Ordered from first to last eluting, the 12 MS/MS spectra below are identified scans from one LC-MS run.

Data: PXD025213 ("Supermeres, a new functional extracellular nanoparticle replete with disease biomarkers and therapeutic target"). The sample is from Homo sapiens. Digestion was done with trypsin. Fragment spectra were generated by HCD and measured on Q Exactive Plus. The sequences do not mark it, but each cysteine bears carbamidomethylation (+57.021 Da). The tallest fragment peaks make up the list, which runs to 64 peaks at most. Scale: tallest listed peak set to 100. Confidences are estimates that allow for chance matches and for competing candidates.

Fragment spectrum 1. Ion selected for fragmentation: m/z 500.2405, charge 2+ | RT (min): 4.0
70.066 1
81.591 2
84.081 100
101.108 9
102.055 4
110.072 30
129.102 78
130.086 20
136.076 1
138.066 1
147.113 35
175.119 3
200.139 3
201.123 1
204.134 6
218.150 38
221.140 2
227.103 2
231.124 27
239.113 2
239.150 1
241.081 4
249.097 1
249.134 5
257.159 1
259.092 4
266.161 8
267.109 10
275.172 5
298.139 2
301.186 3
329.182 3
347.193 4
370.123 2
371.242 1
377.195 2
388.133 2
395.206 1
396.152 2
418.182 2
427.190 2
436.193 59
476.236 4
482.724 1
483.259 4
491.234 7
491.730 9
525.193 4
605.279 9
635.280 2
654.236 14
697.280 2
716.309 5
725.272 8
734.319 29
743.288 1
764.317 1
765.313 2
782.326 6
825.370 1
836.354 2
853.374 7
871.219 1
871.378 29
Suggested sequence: KHEEEEAK (confident, 99%)
PTMs: none | Intensity explained: 86% | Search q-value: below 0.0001 | Source protein: Proteasome subunit alpha type-4 (PSMA4, P25789) | Residues: 239-246
Peak assignments: y1 147.113, y2 218.150, y3 347.193, y4 476.236, y5 605.279, y6 734.319, y7 871.378, y7++ 436.193, b2 266.161, b3 395.206, b6 782.326, b7 853.374, b7++ 427.190, y1-H2O 129.102, y1-NH3 130.086, y2-H2O 200.139, y2-NH3 201.123, y3-H2O 329.182, y6-H2O 716.309, b2-NH3 249.134, b3-H2O 377.195, b5-H2O 635.280, b6-H2O 764.317, b6-NH3 765.313, b7-H2O++ 418.182, a1 101.108, a7 825.370, precursor-H2O++ 491.234, precursor-NH3++ 491.730, int HE-CO 239.113, int EE-H2O 241.081, int HE-H2O 249.097, int EE 259.092, int HE 267.109, int EEE-H2O 370.123, int EEE 388.133, int HEE 396.152, int HEEE 525.193, immonium K-NH3 84.081, immonium E 102.055, immonium H 110.072

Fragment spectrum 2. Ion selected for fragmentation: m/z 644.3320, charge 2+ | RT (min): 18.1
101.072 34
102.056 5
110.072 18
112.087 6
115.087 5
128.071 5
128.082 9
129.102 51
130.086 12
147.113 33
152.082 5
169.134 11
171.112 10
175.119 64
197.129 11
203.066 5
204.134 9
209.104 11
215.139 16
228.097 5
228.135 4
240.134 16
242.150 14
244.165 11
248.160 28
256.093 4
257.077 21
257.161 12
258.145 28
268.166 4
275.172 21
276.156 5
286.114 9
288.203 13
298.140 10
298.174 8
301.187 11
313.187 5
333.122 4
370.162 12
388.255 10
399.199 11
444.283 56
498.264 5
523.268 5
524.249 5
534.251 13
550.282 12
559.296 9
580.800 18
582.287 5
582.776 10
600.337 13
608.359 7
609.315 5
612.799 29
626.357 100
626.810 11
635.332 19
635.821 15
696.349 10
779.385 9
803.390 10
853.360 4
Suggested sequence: ELNKEEAAQQK (probable, 90%)
PTMs: none | Intensity explained: 27% | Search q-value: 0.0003 | Source protein: Protein MON2 homolog (MON2, Q7Z3U7) | Residues: 989-999
Peak assignments: y1 147.113, y2 275.172, y7 803.390, y9++ 523.268, y1-H2O 129.102, y1-NH3 130.086, y2-H2O 257.161, y2-NH3 258.145, a1 102.056, a2 215.139, precursor-H2O++ 635.332, precursor-NH3++ 635.821, immonium Q 101.072

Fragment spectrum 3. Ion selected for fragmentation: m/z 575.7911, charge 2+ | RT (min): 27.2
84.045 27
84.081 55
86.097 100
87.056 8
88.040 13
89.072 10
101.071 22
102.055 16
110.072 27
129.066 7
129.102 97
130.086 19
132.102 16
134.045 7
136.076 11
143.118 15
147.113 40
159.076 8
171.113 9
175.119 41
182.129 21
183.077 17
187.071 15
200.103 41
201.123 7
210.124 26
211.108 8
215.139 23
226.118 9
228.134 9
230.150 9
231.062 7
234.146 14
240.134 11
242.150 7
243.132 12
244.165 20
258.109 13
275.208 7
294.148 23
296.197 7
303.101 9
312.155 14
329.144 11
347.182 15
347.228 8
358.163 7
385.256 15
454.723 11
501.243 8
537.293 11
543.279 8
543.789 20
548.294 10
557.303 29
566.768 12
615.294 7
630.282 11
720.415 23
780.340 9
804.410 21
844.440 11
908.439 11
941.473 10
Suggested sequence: IEKEELDM[+15.9949]K (probable, 95%)
PTMs: oxidation on M8 | Intensity explained: 44% | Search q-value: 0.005 | Source protein: NudC domain-containing protein 1 (NUDCD1, Q96RS6) | Residues: 187-195
Peak assignments: y1 147.113, y2 294.148, y6 780.340, y7 908.439, y7++ 454.723, b2 243.132, y1-H2O 129.102, y1-NH3 130.086, y2-CH4SO 230.150, y7-CH4SO 844.440, a2 215.139, precursor-CH4SO++ 543.789, int ELD 358.163, immonium E-H2O 84.045, immonium K-NH3 84.081, immonium L/I 86.097, immonium D 88.040, immonium E 102.055

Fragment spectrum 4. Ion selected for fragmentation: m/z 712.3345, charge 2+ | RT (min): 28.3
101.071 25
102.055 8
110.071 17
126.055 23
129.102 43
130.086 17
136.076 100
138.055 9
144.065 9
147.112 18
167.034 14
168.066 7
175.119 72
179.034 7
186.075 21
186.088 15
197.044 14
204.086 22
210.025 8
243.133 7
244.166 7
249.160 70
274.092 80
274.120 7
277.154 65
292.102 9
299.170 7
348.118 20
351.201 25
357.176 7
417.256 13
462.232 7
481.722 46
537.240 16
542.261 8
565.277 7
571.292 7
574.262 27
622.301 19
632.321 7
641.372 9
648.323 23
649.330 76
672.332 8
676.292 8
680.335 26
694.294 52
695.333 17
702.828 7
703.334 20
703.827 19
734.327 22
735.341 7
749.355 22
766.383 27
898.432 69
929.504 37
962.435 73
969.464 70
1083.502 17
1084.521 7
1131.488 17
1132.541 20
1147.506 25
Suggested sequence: YLGQPEM[+15.9949]GDKNR (probable, 85%)
PTMs: oxidation on M7 | Intensity explained: 44% | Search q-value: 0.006 | Source protein: Mediator of RNA polymerase II transcription subunit 18 (MED18, Q9BUE0) | Residues: 87-98
Peak assignments: y1 175.119, y3 417.256, y8 962.435, y8++ 481.722, y10 1147.506, y10++ 574.262, b2 277.154, b4 462.232, y5-H2O 571.292, y8-CH4SO 898.432, y9-NH3++ 537.240, b5-NH3 542.261, a2 249.160, precursor-CH4SO++ 680.335, precursor-H2O++ 703.334, precursor-NH3++ 703.827, int LGQ 299.170, immonium Q 101.071, immonium E 102.055, immonium Y 136.076

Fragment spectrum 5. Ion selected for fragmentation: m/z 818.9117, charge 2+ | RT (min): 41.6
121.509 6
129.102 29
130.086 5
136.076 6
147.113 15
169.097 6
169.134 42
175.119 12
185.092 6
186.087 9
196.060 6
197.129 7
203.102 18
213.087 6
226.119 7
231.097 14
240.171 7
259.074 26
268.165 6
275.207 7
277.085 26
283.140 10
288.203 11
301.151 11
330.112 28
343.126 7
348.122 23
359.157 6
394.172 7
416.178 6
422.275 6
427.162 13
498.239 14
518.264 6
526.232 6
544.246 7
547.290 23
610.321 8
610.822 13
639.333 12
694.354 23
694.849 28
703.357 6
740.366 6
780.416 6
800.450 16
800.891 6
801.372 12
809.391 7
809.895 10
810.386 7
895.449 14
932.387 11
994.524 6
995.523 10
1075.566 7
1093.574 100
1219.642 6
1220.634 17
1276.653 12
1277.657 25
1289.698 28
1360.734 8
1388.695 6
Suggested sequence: EM[+15.9949]APVPGTTTTTTSVK (probable, 90%)
PTMs: oxidation on M2 | Intensity explained: 42% | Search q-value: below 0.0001 | Source protein: E3 ubiquitin-protein ligase BRE1B (RNF40, O75150) | Residues: 563-578
Peak assignments: y1 147.113, y11 1093.574, y11++ 547.290, y13 1289.698, y14 1360.734, b2 277.085, b3 348.122, b5 544.246, y1-H2O 129.102, y1-NH3 130.086, y11-H2O 1075.566, b2-CH4SO 213.087, b2-H2O 259.074, b3-H2O 330.112, b4-H2O 427.162, b5-H2O 526.232, precursor-H2O++ 809.895, int APV 268.165

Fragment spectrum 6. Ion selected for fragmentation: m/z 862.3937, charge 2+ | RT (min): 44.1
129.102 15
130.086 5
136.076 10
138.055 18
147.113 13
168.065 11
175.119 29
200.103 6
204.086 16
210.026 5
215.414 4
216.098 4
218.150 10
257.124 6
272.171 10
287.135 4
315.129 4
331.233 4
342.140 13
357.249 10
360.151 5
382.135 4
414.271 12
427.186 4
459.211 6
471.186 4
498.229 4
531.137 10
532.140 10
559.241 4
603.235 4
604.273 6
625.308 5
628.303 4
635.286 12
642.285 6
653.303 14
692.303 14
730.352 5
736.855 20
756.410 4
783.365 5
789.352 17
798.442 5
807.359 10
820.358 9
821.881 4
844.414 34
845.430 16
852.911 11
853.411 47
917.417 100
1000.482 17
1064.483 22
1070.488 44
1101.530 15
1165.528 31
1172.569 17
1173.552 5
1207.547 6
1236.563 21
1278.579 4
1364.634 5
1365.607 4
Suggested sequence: GSSGAQATFPQGPSM[+15.9949]ER (confident, 99%)
PTMs: oxidation on M15 | Intensity explained: 52% | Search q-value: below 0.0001 | Source protein: Kunitz-type protease inhibitor 1 (SPINT1, O43278) | Residues: 310-326
Peak assignments: y1 175.119, y5 635.286, y6 692.303, y7 820.358, y8 917.417, y8++ 459.211, y9 1064.483, y10 1165.528, y11 1236.563, y12 1364.634, b5 360.151, b7 559.241, b9 807.359, y2-NH3 287.135, y6-CH4SO 628.303, y8-CH4SO 853.411, y9-CH4SO 1000.482, y10-CH4SO 1101.530, y11-CH4SO 1172.569, b5-H2O 342.140, b6-NH3 471.186, b8-H2O 642.285, b9-H2O 789.352, int SGA 216.098, int GAQ 257.124

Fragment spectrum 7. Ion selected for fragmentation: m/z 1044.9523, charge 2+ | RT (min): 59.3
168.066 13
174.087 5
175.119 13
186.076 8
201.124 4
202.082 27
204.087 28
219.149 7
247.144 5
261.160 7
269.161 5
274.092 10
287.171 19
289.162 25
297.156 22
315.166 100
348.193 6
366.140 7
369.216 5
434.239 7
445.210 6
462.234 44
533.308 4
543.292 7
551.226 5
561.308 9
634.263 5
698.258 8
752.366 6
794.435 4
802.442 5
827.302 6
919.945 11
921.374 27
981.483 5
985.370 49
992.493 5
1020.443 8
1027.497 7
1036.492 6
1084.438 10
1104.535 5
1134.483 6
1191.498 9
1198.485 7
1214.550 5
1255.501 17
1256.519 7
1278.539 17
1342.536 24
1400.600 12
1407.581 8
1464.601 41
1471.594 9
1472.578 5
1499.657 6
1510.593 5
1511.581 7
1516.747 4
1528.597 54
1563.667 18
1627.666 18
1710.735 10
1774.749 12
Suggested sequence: NSLFVGESGNVGTEM[+15.9949]M[+15.9949]DNR (confident, 99%)
PTMs: oxidation on M15 and oxidation on M16 | Intensity explained: 81% | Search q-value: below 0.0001 | Source protein: Cell migration-inducing and hyaluronan-binding protein (CEMIP, Q8WUJ3) | Residues: 835-853
Peak assignments: y1 175.119, y2 289.162, y4 551.226, y5 698.258, y6 827.302, y8 985.370, y9 1084.438, y10 1198.485, y11 1255.501, y12 1342.536, y13 1471.594, y14 1528.597, y15 1627.666, y16 1774.749, b2 202.082, b3 315.166, b4 462.234, b5 561.308, b11 1104.535, y5-CH4SO 634.263, y8-CH4SO 921.374, y9-CH4SO 1020.443, y10-CH4SO 1134.483, y11-CH4SO 1191.498, y12-CH4SO 1278.539, y13-CH4SO 1407.581, y14-CH4SO 1464.601, y14-H2O 1510.593, y14-NH3 1511.581, y15-CH4SO 1563.667, y16-CH4SO 1710.735, b3-H2O 297.156, b4-NH3 445.210, b5-H2O 543.292, a2 174.087, a3 287.171, a4 434.239, a5 533.308, int SL 201.124, int FV-CO 219.149, int FV 247.144, int LF 261.160, int SLF 348.193

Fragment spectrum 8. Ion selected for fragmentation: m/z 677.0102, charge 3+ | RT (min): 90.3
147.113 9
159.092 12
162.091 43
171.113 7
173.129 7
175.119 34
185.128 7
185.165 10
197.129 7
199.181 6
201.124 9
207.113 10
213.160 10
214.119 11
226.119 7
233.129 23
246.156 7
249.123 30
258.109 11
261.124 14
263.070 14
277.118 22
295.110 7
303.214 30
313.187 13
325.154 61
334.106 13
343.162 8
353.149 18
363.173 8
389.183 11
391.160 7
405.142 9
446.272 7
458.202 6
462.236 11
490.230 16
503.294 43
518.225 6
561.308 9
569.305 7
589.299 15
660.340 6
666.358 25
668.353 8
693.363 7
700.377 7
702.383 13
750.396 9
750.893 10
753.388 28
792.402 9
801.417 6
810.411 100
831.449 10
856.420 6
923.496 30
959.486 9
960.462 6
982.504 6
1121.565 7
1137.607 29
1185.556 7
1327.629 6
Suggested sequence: FEGGVVIAADM[+15.9949]LGSYGSLAR (confident, 99%)
PTMs: oxidation on M11 | Intensity explained: 58% | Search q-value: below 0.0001 | Source protein: Proteasome subunit beta type-4 (PSMB4, P28070) | Residues: 61-80
Peak assignments: y1 175.119, y2 246.156, y4 446.272, y5 503.294, y6 666.358, y7 753.388, y8 810.411, y9 923.496, y11 1185.556, y13 1327.629, b2 277.118, b4 391.160, b5 490.230, b6 589.299, b7 702.383, b10 959.486, y8-H2O 792.402, y11-CH4SO 1121.565, a2 249.123, a5 462.236, int LG 171.113, int SL-CO 173.129, int IA 185.128, int VI-CO 185.165, int SL 201.124, int VI 213.160, int GGV 214.119, int AAD 258.109, int DM[+15.9949] 263.070, int GGVV 313.187, int ADM[+15.9949] 334.106, int EGGV 343.162, int AADM[+15.9949] 405.142

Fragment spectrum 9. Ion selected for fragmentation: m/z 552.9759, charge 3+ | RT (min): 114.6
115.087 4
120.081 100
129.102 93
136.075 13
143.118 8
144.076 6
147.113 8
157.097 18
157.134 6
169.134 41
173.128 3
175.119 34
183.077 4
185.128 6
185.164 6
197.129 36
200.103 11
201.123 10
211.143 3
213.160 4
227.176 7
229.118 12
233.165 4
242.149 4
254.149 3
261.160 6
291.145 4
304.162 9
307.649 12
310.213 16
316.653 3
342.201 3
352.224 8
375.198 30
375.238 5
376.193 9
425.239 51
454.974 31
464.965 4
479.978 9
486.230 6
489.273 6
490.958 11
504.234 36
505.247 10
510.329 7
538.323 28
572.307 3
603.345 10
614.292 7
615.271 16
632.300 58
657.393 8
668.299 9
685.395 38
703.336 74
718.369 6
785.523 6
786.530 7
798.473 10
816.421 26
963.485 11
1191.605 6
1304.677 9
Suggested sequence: GVPVLDLFLAQEAER (confident, 99%)
PTMs: none | Intensity explained: 80% | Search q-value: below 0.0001 | Source protein: Metalloprotease TIKI1 (TRABD2A, Q86V40) | Residues: 184-198
Peak assignments: y1 175.119, y2 304.162, y3 375.198, y4 504.234, y5 632.300, y5++ 316.653, y6 703.336, y7 816.421, y8 963.485, y10 1191.605, y11 1304.677, b2 157.097, b3 254.149, y4-H2O 486.230, y5-H2O 614.292, y5-NH3 615.271, y5-H2O++ 307.649, a2 129.102, int LA-CO 157.134, int VP-CO 169.134, int LA 185.128, int VL-CO 185.164, int VP 197.129, int AQ 200.103, int LD-CO 201.123, int VL 213.160, int LD 229.118, int LF-CO 233.165, int LF 261.160, int PVL 310.213, int LDL 342.201, int PVLD 425.239, int LDLF 489.273, int PVLDL 538.323, int PVLDLF 685.395, immonium F 120.081

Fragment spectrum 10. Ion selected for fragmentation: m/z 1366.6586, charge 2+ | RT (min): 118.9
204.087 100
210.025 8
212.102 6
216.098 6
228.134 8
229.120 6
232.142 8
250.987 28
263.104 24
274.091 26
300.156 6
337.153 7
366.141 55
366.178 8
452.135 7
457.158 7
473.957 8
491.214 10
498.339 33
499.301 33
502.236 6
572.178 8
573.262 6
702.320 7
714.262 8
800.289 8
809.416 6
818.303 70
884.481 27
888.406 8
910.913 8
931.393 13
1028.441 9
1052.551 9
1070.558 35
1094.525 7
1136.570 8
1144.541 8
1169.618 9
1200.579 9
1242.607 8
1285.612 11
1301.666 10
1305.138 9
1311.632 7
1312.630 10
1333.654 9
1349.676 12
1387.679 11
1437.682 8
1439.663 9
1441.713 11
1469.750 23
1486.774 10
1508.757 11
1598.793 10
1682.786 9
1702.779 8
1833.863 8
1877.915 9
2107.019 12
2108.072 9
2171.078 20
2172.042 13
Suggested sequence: DFVEAPSQM[+15.9949]LENWVWEQEPLLR (probable, 90%)
PTMs: oxidation on M9 | Intensity explained: 22% | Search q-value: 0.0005 | Source protein: Thimet oligopeptidase (THOP1, P52888) | Residues: 499-520
Peak assignments: y4 498.339, y7 884.481, y8 1070.558, y9 1169.618, y11 1469.750, y12 1598.793, y17 2171.078, b2 263.104, b4 491.214, y8-H2O 1052.551, int VEA 300.156

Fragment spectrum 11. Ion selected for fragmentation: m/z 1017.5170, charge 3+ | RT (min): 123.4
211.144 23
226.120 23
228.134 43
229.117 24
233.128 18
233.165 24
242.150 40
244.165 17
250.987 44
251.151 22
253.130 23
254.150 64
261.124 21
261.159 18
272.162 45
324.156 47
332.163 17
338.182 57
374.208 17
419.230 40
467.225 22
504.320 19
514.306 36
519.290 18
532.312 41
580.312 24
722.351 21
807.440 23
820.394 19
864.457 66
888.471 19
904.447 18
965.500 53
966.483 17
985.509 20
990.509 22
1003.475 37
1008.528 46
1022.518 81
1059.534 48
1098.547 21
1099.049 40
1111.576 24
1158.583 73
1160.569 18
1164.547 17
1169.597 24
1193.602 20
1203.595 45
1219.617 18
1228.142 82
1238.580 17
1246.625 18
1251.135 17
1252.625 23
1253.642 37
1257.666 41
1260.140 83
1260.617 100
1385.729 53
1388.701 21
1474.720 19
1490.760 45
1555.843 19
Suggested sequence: GTLFLPPEPGPFPGIVDM[+15.9949]FGTGGGLLEYR (probable, 90%)
PTMs: oxidation on M18 | Intensity explained: 38% | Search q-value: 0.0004
Peak assignments: y2 338.182, y3 467.225, y4 580.312, y7 807.440, y8 864.457, y9 965.500, y10 1022.518, y11 1169.597, y21++ 1098.547, b3 272.162, b4 419.230, b5 532.312, b12 1253.642, y12-CH4SO 1252.625, b3-H2O 254.150, b5-H2O 514.306, a3 244.165, a5 504.320, int GGL 228.134, int PPE 324.156, y21++ isotope 1099.049

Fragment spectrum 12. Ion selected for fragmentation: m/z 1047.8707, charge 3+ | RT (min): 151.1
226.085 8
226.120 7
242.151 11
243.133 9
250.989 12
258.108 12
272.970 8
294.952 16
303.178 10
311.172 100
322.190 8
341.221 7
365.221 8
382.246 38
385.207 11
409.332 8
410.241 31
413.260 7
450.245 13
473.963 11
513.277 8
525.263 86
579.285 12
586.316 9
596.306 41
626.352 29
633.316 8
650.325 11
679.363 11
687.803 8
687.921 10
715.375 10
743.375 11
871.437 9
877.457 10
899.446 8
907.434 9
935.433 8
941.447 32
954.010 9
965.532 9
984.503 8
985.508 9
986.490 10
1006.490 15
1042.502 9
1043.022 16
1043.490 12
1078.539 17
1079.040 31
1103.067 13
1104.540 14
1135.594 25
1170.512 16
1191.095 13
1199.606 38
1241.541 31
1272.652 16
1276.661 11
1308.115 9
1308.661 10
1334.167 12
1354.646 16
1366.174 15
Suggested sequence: LAEALQPELPLELGEAILAEEFDAEFQR (probable, 90%)
PTMs: none | Intensity explained: 15% | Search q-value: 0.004 | Source protein: Protein adenylyltransferase SelO, mitochondrial (SELENOO, Q9BVL4) | Residues: 389-416
Peak assignments: y2 303.178, y3 450.245, y4 579.285, y5 650.325, y9 1170.512, y10 1241.541, y11 1354.646, b4 385.207, b6 626.352, b9 965.532